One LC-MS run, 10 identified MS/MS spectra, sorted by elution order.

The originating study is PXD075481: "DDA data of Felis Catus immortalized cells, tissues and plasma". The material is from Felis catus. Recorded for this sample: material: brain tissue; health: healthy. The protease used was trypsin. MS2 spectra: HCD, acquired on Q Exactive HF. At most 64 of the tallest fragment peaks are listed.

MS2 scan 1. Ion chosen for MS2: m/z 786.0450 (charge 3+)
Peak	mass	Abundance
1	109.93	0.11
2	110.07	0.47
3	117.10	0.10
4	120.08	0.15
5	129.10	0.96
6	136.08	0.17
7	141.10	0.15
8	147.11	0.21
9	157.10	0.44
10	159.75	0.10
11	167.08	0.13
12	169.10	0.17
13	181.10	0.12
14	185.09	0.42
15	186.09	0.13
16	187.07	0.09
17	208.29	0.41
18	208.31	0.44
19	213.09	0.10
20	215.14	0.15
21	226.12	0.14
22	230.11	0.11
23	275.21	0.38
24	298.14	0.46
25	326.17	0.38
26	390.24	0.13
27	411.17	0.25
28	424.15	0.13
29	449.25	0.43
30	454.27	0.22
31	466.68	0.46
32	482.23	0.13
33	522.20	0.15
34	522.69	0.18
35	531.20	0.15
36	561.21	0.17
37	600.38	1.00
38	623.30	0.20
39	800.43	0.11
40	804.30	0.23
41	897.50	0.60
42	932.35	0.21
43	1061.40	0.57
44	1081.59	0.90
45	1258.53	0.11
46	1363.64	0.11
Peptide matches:
1. M[+15.9949]EFHDQQELTPSPAEPLDKK (99%)
Protein: Microtubule-associated protein (MAP2, A0ABI7YUH5)
Peak identities: {"y5": 600.38, "y1-H2O": 129.10, "y10": 1081.59, "y8": 897.50, "b8": 1061.40, "imm H": 110.07, "int PAE": 298.14, "b7++": 466.68, "int PS-CO": 157.10, "y8++": 449.25, "int PS": 185.09, "y2": 275.21, "int PLD": 326.17, "b6": 804.30, "int PLDK": 454.27, "y1": 147.11, "b7": 932.35, "int PAEPLD": 623.30, "b8-NH3++": 522.69, "int PA": 169.10, "b4": 561.21, "b8++": 531.20, "b8-H2O++": 522.20, "int PA-CO": 141.10, "imm F": 120.08, "int LT": 215.14, "b3": 424.15, "y3": 390.24, "int PS-H2O": 167.08, "b2-CH4SO": 213.09}

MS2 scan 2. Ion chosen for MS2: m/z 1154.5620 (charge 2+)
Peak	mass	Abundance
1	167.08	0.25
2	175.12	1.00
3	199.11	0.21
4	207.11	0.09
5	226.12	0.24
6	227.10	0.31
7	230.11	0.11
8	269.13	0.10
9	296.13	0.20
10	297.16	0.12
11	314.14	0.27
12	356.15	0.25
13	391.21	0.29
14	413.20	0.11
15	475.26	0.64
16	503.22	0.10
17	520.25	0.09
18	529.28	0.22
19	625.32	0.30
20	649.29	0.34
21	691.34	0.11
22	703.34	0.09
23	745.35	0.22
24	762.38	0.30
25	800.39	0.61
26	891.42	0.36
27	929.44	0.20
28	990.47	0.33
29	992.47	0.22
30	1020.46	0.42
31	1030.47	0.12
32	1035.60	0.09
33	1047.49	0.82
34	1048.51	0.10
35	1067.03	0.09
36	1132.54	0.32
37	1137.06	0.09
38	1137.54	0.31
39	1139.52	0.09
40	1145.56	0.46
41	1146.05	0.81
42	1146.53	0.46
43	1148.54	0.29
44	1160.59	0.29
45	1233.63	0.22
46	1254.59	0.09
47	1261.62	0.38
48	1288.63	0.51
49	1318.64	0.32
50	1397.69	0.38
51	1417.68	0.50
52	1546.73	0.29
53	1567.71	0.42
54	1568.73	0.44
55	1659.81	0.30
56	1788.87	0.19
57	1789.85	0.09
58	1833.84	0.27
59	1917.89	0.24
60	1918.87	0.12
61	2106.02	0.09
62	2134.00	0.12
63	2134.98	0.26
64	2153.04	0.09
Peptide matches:
1. AYREELEEQLGPMASETQAR (99%)
Protein: Apolipoprotein E (NOP53, A0ABI7Y5R7)
Peak identities: {"y1": 175.12, "y10": 1047.49, "parent-NH3++": 1146.05, "y4": 475.26, "b14-H2O++": 800.39, "y12": 1288.63, "y13": 1417.68, "parent-H2O++": 1145.56, "b8": 1020.46, "b12-H2O": 1397.69, "b10": 1261.62, "b7": 891.42, "b5": 649.29, "y9": 990.47, "b11": 1318.64, "b6": 762.38, "y15": 1659.81, "b3": 391.21, "b13": 1546.73, "y11": 1160.59, "b9": 1148.54, "b16": 1833.84, "y17": 1917.89, "a8": 992.47, "b6-NH3": 745.35, "y16": 1788.87, "b19": 2134.00, "y10-NH3": 1030.47, "y6": 691.34, "int TQ": 230.11, "b4-NH3": 503.22, "a2": 207.11, "b4": 520.25}

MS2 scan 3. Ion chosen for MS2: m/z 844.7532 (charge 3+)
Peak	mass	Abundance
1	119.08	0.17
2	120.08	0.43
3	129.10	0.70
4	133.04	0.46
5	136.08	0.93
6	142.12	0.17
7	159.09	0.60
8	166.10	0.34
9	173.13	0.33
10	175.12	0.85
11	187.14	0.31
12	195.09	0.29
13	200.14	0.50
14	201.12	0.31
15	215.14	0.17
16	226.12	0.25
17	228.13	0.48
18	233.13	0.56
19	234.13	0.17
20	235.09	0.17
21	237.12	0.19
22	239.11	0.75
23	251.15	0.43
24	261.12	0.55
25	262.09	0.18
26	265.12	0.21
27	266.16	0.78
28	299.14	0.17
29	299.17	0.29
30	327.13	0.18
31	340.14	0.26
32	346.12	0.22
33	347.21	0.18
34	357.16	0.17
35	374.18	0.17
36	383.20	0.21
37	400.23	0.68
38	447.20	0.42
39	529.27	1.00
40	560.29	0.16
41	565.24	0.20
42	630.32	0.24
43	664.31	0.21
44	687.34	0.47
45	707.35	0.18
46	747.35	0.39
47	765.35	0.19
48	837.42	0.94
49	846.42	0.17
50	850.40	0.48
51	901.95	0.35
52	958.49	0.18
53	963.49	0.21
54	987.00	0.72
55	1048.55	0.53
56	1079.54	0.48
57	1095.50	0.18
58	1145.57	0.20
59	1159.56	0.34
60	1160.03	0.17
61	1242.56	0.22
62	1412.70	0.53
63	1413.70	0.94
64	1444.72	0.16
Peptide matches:
1. ITC[+57.0215]GQGLEGPWERPPPLDEPQR (90%)
Protein: Protein phosphatase 1 regulatory subunit 1B (PPP1R1B, A0ABI7ZN14)
Peak identities: {"y4": 529.27, "y14++": 837.42, "y1": 175.12, "y17++": 987.00, "y3": 400.23, "imm W": 159.09, "y9": 1048.55, "y19++": 1079.54, "imm C(cam)": 133.04, "y15++": 901.95, "y20++": 1159.56, "a2": 187.14, "int QGL": 299.17, "int C[+57.0215]GQ": 346.12, "y3-NH3": 383.20, "y16++": 958.49, "b3-H2O": 357.16, "b2": 215.14}

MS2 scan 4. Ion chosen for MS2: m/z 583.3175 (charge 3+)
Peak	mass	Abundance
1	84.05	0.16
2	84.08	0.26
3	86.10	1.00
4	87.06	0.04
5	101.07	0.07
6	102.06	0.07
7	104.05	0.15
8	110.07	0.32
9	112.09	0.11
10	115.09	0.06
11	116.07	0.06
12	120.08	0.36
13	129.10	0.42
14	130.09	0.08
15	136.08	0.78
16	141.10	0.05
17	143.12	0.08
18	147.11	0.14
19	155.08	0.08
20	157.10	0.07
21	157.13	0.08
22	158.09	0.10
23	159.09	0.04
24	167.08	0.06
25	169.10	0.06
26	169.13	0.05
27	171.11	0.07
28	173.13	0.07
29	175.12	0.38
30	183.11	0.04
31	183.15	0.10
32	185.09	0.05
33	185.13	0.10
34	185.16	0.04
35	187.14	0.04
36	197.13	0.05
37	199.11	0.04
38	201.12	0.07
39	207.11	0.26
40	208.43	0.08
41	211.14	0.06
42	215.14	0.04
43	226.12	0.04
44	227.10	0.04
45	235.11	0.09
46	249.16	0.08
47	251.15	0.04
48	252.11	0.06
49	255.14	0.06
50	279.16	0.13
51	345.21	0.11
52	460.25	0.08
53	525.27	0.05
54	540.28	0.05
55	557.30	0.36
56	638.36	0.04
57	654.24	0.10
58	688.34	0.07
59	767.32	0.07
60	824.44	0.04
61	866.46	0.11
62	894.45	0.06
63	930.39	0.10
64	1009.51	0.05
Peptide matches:
1. LKEVFSTAALMPGVER (90%)
Protein: Pseudouridine 5'-phosphatase (PUDP, A0ABI7VXN7)
Peak identities: {"imm L/I": 86.10, "y1": 175.12, "imm F": 120.08, "y5": 557.30, "imm K-NH3": 84.08, "imm E-H2O": 84.05, "imm M": 104.05, "y5++": 279.16, "imm R-NH3": 112.09, "y1-NH3": 158.09, "y4": 460.25, "imm E": 102.06, "y6": 688.34, "y5-NH3": 540.28}

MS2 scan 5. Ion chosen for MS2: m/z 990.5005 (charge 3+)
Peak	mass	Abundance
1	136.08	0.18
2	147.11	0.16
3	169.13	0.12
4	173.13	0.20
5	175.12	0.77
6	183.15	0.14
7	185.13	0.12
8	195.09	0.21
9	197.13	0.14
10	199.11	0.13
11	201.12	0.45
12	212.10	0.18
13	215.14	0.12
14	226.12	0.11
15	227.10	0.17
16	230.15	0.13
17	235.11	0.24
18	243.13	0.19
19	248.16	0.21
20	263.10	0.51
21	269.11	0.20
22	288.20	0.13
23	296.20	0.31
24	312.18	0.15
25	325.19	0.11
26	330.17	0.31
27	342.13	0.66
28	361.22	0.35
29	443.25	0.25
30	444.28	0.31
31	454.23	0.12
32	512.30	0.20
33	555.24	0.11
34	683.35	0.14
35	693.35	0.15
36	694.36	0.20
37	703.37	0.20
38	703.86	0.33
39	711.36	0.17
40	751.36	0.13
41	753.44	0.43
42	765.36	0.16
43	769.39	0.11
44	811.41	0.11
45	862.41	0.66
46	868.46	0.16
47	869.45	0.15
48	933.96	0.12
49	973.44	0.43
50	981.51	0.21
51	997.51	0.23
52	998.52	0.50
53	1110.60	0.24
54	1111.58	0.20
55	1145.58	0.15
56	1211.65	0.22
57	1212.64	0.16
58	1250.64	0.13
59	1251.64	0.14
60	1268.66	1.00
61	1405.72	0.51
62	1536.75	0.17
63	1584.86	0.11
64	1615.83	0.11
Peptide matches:
1. FDAPEDPNLEKEPLTKFPDDINPVTK (90%)
Protein: Succinate dehydrogenase assembly factor 4, mitochondrial (SDHAF4, A0ABI7XTY1)
Peak identities: {"b2": 263.10, "y9": 998.52, "y4": 444.28, "a2": 235.11, "y2": 248.16, "y1": 147.11, "y10": 1145.58, "y2-H2O": 230.15, "y14": 1584.86}

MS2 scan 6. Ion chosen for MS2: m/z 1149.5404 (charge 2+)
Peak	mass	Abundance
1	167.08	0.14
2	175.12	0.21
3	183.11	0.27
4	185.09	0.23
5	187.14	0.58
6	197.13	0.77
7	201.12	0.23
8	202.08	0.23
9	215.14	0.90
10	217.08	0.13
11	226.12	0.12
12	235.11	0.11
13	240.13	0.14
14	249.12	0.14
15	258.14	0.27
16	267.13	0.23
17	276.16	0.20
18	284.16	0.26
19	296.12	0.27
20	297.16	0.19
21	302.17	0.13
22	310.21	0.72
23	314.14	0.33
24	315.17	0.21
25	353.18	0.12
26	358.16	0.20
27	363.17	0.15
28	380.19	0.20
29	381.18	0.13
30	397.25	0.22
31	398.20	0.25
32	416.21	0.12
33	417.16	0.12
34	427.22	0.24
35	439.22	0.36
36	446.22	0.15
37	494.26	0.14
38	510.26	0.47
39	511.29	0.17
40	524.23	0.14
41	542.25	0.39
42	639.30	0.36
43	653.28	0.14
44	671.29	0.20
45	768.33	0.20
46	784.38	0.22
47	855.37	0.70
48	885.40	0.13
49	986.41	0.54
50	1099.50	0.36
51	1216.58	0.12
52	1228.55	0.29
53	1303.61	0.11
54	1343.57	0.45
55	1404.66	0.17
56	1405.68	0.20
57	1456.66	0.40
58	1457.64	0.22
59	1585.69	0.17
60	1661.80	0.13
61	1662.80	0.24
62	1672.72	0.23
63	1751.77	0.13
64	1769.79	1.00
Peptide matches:
1. ITLSNPSELDELMSEEAYEK (99%)
Protein: Glycine cleavage system H protein (GCSH, A0ABI7WT39)
Peak identities: {"y15": 1769.79, "b2": 215.14, "b2-H2O": 197.13, "b3-H2O": 310.21, "y7": 855.37, "a2": 187.14, "y8": 986.41, "y4": 510.26, "y11": 1343.57, "y12": 1456.66, "int PSELD": 542.25, "y9": 1099.50, "y3": 439.22, "y5": 639.30, "int PSE": 314.14, "y10": 1228.55, "int PSE-H2O": 296.12, "int LS-H2O": 183.11, "y2-H2O": 258.14, "int TLS-H2O": 284.16, "int LS": 201.12, "int PS": 185.09, "y14": 1672.72, "int SN": 202.08, "b4-H2O": 397.25, "int LSN": 315.17, "y2": 276.16, "y6": 768.33, "int ELD": 358.16, "int PSELDE": 671.29, "int LSN-H2O": 297.16, "y13": 1585.69, "b5-H2O": 511.29, "int PS-H2O": 167.08, "y15++": 885.40, "int SE": 217.08, "y15-H2O": 1751.77, "int TLS": 302.17, "int TLSN": 416.21, "int SEEA": 417.16, "int AY": 235.11}

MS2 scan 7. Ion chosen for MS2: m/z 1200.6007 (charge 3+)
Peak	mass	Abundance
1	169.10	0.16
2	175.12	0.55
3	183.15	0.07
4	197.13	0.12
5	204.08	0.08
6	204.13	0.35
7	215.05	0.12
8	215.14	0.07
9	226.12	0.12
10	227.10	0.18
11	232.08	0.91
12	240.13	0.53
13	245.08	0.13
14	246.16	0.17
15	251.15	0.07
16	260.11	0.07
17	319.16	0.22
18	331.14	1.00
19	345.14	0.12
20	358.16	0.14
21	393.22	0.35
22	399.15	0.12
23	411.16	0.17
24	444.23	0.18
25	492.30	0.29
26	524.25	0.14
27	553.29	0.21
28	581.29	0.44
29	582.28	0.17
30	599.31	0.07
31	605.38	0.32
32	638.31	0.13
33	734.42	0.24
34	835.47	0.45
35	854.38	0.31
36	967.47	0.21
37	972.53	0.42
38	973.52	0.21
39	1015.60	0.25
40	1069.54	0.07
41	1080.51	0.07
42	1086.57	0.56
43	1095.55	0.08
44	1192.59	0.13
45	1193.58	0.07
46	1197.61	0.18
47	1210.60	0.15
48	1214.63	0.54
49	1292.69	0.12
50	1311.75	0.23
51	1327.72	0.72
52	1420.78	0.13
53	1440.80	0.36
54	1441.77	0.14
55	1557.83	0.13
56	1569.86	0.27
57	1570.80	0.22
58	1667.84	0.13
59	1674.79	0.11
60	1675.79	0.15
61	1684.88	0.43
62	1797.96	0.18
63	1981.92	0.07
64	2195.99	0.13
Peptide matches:
1. AC[+57.0215]VIHGTDLKDFTSEQIDEILQNHTEIVFAR (99%)
Protein: Sodium/potassium-transporting ATPase subunit alpha (LOC101083636, A0ABI7YVU7)
Peak identities: {"b3": 331.14, "b2": 232.08, "y11": 1327.72, "y9": 1086.57, "y1": 175.12, "y10": 1214.63, "y7": 835.47, "b5": 581.29, "y14": 1684.88, "y8": 972.53, "y12": 1440.80, "y3": 393.22, "y5": 605.38, "b8": 854.38, "y4": 492.30, "y13": 1569.86, "y6": 734.42, "a5": 553.29, "b9": 967.47, "y15": 1797.96, "y10-NH3": 1197.61, "b4": 444.23, "int HGTD": 411.16, "y2": 246.16, "b15 13C": 1675.79, "b11": 1210.60, "int IDE": 358.16, "int DE": 245.08, "b11-H2O": 1192.59, "b6": 638.31, "y14-NH3": 1667.84, "int SEQ": 345.14, "b15": 1674.79, "a2": 204.08, "b10": 1095.55, "b21++": 1193.58, "int IH": 251.15, "y9-NH3": 1069.54, "y10-NH3++": 599.31, "b19++": 1080.51, "int C[+57.0215]V": 260.11}

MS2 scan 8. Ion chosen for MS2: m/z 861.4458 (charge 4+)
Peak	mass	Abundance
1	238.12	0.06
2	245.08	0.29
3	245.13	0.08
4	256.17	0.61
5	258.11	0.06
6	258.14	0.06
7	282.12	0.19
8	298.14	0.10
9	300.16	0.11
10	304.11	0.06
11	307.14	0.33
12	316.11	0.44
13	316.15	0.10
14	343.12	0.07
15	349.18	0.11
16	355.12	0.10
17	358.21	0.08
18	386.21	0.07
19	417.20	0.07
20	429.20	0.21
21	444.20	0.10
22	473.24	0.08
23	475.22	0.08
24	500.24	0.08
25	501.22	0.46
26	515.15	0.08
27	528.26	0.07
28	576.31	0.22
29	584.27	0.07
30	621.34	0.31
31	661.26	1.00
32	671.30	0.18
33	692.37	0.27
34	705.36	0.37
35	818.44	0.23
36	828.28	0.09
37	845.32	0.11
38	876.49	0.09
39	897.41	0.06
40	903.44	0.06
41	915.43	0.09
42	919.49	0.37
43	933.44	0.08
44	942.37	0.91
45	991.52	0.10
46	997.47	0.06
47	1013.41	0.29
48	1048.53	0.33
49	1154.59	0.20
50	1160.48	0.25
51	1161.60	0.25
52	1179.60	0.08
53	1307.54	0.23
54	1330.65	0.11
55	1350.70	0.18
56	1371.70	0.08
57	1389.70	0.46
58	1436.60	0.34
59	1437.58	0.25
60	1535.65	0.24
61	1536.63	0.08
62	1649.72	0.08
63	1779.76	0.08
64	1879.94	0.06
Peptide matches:
1. ALALDEAVSQSAQFHDKIEPMLETLENLSSR (90%)
Protein: Microtubule actin crosslinking factor 1 (MACF1, A0ABI8AGN4)
Peak identities: {"b3": 256.17, "y12": 1389.70, "int DEA": 316.11, "y6": 705.36, "y8": 919.49, "y9": 1048.53, "y10": 1161.60, "y7": 818.44, "y5": 576.31, "int ALDE": 429.20, "y3": 349.18, "int ALD": 300.16, "y23++": 1330.65, "y12-H2O": 1371.70, "int MLET": 475.22, "y20++": 1179.60, "int FHDK": 528.26, "int AVS": 258.14}

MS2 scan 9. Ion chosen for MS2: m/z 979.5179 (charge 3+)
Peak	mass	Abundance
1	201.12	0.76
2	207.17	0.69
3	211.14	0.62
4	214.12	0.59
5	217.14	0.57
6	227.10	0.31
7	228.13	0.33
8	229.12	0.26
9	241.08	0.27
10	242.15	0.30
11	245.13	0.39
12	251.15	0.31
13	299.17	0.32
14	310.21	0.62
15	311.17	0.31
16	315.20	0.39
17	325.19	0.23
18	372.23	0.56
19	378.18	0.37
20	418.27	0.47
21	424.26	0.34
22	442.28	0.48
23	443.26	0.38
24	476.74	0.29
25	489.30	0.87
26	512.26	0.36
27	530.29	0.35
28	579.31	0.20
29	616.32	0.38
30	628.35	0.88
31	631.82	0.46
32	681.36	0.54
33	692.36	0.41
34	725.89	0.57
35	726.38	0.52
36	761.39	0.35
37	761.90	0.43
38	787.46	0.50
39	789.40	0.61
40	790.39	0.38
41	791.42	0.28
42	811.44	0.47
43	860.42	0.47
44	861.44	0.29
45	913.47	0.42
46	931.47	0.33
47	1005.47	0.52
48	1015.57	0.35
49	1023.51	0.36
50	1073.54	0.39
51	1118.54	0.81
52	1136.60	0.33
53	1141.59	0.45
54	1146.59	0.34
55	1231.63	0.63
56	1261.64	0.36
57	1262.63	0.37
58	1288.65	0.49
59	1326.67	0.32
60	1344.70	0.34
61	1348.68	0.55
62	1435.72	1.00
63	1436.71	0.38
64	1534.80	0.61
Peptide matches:
1. TVFDANNKDILLMLSDMDINAIAGTLK (90%)
Protein: Active breakpoint cluster region-related protein (ABR, A0ABI8ANQ3)
Peak identities: {"y5": 489.30, "b10": 1118.54, "b2": 201.12, "b11": 1231.63, "y13": 1348.68, "b9": 1005.47, "y8": 787.46, "b24++": 1288.65, "y4": 418.27, "b11++": 616.32, "y12 13C": 1262.63, "y12": 1261.64, "y10": 1015.57, "b12": 1344.70, "y21-NH3++": 1136.60, "int INA": 299.17, "int IAG": 242.15}

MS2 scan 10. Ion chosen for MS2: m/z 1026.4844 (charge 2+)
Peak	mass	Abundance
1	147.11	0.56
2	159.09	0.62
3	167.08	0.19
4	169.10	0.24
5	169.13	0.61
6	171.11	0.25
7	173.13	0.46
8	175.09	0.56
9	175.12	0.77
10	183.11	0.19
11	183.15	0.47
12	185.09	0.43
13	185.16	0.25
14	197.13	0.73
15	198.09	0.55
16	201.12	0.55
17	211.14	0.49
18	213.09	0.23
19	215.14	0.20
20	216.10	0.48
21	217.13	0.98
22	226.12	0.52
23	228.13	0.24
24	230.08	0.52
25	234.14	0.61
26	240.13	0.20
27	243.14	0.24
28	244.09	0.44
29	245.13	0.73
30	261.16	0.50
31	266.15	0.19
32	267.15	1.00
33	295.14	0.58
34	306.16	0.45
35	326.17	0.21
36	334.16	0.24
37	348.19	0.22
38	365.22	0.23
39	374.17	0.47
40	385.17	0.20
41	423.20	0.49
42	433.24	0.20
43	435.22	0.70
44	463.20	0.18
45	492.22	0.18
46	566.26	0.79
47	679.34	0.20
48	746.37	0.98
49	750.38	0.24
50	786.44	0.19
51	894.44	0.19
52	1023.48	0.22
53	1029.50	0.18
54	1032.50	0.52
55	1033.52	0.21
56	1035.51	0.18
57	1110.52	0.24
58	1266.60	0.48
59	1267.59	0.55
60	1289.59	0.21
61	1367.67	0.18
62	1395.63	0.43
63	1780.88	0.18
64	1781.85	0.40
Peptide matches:
1. FFQSFGDLSSADAIMSNSK (99%)
Protein: Globin A1 (GLNA1, M3WVZ4)
Peak identities: {"a2": 267.15, "y5": 566.26, "y4": 435.22, "y2": 234.14, "b2": 295.14, "y1": 147.11, "b3": 423.20, "y14": 1395.63, "y11": 1110.52, "y7": 750.38, "y3": 348.19, "y10": 1023.48, "y6": 679.34, "b4-H2O": 492.22}